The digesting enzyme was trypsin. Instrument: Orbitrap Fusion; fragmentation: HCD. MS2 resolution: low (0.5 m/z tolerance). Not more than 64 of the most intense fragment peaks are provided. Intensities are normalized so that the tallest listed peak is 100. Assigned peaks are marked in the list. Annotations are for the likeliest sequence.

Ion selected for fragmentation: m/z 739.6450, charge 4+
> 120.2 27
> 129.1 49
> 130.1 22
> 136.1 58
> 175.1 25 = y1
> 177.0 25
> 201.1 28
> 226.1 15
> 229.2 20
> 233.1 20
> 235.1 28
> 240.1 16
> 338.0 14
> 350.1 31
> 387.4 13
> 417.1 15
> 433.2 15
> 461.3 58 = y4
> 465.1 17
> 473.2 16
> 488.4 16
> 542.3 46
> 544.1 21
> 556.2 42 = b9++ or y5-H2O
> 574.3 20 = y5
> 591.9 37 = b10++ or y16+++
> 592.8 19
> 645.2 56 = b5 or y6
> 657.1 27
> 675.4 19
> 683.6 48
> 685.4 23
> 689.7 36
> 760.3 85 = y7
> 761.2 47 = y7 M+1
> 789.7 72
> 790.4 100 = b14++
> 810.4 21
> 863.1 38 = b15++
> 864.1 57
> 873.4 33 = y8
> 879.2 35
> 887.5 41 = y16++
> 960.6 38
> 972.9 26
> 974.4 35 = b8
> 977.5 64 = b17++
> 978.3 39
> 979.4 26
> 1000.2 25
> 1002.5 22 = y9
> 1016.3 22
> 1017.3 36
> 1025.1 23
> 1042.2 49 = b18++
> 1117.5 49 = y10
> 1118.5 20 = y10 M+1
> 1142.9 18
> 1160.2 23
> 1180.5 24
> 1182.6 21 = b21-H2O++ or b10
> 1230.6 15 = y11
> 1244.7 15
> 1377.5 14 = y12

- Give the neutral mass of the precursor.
  2954.551 Da, where the mass equals 4 times (m/z − 1.00728).

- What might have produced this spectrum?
  1. ELFRVAEEHAPSIVFIDEIDAIGTKR (prob. 99%)

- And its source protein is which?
  26S proteasome regulatory subunit 4 (psmc1.L, Q7SYS3), residues 269 to 294; the same sequence is also encoded elsewhere (other genes: 2).

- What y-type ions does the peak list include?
  y1, y4, y5, y7, y8, y9, y10, y11, y12 and y16.

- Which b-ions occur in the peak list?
  b8, b14, b15, b17 and b18.